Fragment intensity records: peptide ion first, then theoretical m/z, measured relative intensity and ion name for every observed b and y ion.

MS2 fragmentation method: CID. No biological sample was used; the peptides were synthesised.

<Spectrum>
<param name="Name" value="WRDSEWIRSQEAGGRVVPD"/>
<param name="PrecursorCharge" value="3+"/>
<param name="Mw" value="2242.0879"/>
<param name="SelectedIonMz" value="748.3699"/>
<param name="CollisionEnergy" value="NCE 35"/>
<mzs>231.098 273.127 293.171 330.166 343.188 350.193 429.234 450.233 458.215 487.230 514.262 545.247 557.778 565.281 585.336 608.797 635.829 642.357 672.826 674.289 692.371 699.378 737.347 770.416 772.866 785.410 801.376 829.887 849.932 860.369 893.448 899.458 907.938 950.961 957.472 973.453 1007.006 1027.517 1055.532 1114.549 1129.554 1216.586 1270.650 1383.734</mzs>
<intensities>104 4 5 42 107 17 17 13 194 13 18 47 56 225 66 44 99 132 375 378 235 306 341 464 137 828 115 108 90 129 822 585 35 1000 138 118 77 91 26 186 20 9 11 6</intensities>
<assignment>"y2+" "b4++" "y5++" "y3+" "b2+" "y7++" "y4+" "y9++" "b3+" "b7++" "y10++" "b4+" "y11++" "b8++" "y5+" "b9++" "y12++" "y6+" "b10++" "b5+" "y13++" "y7+" "b11++" "y8+" "b12++" "y14++" "b13++" "b14++" "y15++" "b6+" "y16++" "y9+" "b15++" "y17++" "b16++" "b7+" "b17++" "y10+" "b18++" "y11+" "b8+" "b9+" "y12+" "y13+"</assignment>
</Spectrum>

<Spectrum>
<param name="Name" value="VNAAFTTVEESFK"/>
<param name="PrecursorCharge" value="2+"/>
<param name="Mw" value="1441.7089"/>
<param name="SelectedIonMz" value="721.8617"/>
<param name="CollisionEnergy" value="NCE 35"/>
<mzs>214.119 285.156 294.181 356.193 381.213 470.735 503.261 510.256 544.269 604.309 615.306 639.298 672.328 705.357 738.367 804.425 839.415 933.468 940.462 1062.510 1087.531 1149.542 1158.568 1229.605 1296.611 1343.648</mzs>
<intensities>57 166 35 133 100 5 214 160 9 70 23 349 48 111 245 79 397 64 987 60 1000 29 389 346 15 17</intensities>
<assignment>"b2+" "b3+" "y2+" "b4+" "y3+" "y8++" "b5+" "y4+" "y9++" "b6+" "y11++" "y5+" "y12++" "b7+" "y6+" "b8+" "y7+" "b9+" "y8+" "b10+" "y9+" "b11+" "y10+" "y11+" "b12+" "y12+"</assignment>
</Spectrum>

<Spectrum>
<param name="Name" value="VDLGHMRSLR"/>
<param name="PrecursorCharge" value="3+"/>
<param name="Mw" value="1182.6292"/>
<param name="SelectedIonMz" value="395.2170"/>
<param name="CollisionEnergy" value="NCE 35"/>
<mzs>175.119 188.121 215.103 266.172 288.203 327.157 328.187 331.692 375.235 385.208 400.221 405.208 428.732 485.274 505.266 522.267 531.336 542.788 653.308 662.377 799.436 809.409 856.457</mzs>
<intensities>6 6 153 10 2 2 16 51 9 18 27 5 445 1000 5 10 1 639 1 3 1 1 1</intensities>
<assignment>"y1+" "y3++" "b2+" "y4++" "y2+" "b6++" "b3+" "y5++" "y3+" "b4+" "y6++" "b7++" "y7++" "y8++" "b9++" "b5+" "y4+" "y9++" "b6+" "y5+" "y6+" "b7+" "y7+"</assignment>
</Spectrum>